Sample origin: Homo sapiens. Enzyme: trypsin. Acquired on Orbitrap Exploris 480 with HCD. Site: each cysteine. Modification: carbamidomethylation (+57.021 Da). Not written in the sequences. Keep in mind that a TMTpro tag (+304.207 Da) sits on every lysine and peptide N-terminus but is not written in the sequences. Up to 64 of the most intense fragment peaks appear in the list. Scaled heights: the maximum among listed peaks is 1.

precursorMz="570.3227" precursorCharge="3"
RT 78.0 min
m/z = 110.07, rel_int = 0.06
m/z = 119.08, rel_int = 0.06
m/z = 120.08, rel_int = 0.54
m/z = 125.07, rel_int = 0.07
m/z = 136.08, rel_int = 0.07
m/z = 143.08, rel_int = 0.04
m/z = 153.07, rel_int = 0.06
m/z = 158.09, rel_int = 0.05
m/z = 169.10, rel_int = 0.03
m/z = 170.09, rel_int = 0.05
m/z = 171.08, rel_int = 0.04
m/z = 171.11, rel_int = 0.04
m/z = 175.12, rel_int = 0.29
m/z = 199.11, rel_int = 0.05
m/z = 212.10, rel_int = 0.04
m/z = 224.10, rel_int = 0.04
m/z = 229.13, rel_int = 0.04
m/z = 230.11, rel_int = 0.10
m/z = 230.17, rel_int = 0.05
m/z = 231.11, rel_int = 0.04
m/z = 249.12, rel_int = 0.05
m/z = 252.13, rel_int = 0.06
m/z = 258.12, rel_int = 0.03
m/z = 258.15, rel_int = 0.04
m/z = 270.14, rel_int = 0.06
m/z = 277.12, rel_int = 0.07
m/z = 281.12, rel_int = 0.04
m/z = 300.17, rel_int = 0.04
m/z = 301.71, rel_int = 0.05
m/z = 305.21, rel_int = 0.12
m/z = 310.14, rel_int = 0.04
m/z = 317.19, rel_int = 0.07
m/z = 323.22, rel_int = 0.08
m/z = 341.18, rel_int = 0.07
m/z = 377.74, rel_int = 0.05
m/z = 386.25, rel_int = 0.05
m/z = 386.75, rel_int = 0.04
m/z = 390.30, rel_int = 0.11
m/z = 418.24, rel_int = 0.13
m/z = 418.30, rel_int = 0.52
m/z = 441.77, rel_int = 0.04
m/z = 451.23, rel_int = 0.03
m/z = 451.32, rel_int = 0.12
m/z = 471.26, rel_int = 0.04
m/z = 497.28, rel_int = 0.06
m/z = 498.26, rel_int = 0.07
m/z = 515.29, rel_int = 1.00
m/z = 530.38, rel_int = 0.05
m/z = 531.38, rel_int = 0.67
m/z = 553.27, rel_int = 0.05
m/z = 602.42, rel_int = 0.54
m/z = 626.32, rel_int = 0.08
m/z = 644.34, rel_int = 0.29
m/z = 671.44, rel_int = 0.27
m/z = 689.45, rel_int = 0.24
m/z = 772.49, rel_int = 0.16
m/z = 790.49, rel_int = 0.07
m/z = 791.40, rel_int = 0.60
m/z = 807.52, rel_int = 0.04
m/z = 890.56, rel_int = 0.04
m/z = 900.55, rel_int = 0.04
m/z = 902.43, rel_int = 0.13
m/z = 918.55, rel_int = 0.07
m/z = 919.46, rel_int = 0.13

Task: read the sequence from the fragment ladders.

Precursor (3+) at m/z 570.3227: neutral mass 1707.946 Da.

For the y series, read from the C-terminus and start from water plus a proton (19.018):
y1 175.12: +156.10 = R
y3 317.19: +142.07 = maybe A + A
y4 418.24: +101.05 = T
y5 515.29: +97.05 = P
y6 644.34: +129.05 = E
y7 791.40: +147.06 = F
y8 919.46: +128.06 = Q
The gap from the last y ion to the whole peptide (MH+) is 789.49, which corresponds to a gap of unknown composition

b series, read from the N-terminus, starting from a proton (1.007):
b1 418.30: +417.29 = L/I with the terminal +304.21
b2 531.38: +113.08 = L/I
b3 602.42: +71.04 = A
b4 689.45: +87.03 = S
b5 790.49: +101.04 = T
b6 918.55: +128.06 = Q

Combined: LLASTQFEPT<142.07>R. These steps give only the mass of each gap. Each L may be isoleucine.

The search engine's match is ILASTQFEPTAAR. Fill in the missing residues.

AA weighs 142.074, for the gap of 142.07.
Total: 1707.948 Da calculated, 1707.946 Da from the precursor.

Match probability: 99%
Peak identities:
175.12 → y1+
317.19 → y3+
418.24 → y4+
515.29 → y5+
258.15 → y5++
644.34 → y6+
791.40 → y7+
919.46 → y8+
418.30 → b1+
531.38 → b2+
602.42 → b3+
689.45 → b4+
790.49 → b5+
918.55 → b6+
158.09 → y1-NH3+
229.13 → y2-NH3+
300.17 → y3-NH3+
497.28 → y5-H2O+
498.26 → y5-NH3+
626.32 → y6-H2O+
902.43 → y8-NH3+
451.23 → y8-H2O++
671.44 → b4-H2O+
772.49 → b5-H2O+
900.55 → b6-H2O+
390.30 → a1+
890.56 → a6+
143.08 → AA internal
171.11 → PT-CO internal
199.11 → PT internal
212.10 → TQ-H2O internal
230.11 → TQ internal
249.12 → FE-CO internal
252.13 → PTA-H2O internal
270.14 → PTA internal
277.12 → FE internal
341.18 → PTAA internal
120.08 → imm. F
305.21 → cleaved tag